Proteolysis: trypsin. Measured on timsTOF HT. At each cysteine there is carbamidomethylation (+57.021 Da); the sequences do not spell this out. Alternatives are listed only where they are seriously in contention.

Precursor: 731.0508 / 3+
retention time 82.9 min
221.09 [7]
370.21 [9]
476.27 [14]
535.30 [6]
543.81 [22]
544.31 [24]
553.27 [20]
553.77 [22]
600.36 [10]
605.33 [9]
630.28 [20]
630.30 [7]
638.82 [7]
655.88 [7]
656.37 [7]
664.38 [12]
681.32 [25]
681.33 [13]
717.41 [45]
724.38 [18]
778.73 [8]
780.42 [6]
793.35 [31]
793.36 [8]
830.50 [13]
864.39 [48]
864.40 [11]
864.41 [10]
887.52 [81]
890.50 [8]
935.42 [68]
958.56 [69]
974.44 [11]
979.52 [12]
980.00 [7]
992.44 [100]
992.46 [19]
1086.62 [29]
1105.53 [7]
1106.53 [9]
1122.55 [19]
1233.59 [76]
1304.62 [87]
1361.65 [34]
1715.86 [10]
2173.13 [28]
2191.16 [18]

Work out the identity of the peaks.
476.27 y(4) | 717.41 y(6) +LQ | 830.50 y(7) +I | 887.52 y(8) +G | 958.56 y(9) +A | 1086.62 y(10) +Q | 543.81 y(10)^2 | 600.36 y(11)^2 +L | 664.38 y(13)^2 +AG | 630.28 b(6) | 793.35 b(7) +Y | 864.39 b(8) +A | 935.42 b(9) +A | 992.44 b(10) +G | 1105.53 b(11) +L | 553.27 b(11)^2 | 1233.59 b(12) +Q | 1304.62 b(13) +A | 1361.65 b(14) +G | 681.33 b(14)^2 | 1715.86 b(17) +ILQ | 979.52 b(19)^2 +EL | 535.30 y(10)-NH3^2 | 655.88 y(13)-NH3^2 | 974.44 b(10)-H2O | 221.09 int. GY | 370.21 int. AGLQ | 544.31 y(10)^2 13C | 553.77 b(11)^2 13C | 1106.53 b(11) 13C

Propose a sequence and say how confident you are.
RDSDVGYAAGLQAGILQELSK [99%]

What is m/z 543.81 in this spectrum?
m/z 543.81 is identified as y(10)^2, representing the last 10 residues (QAGILQELSK), charge 2+.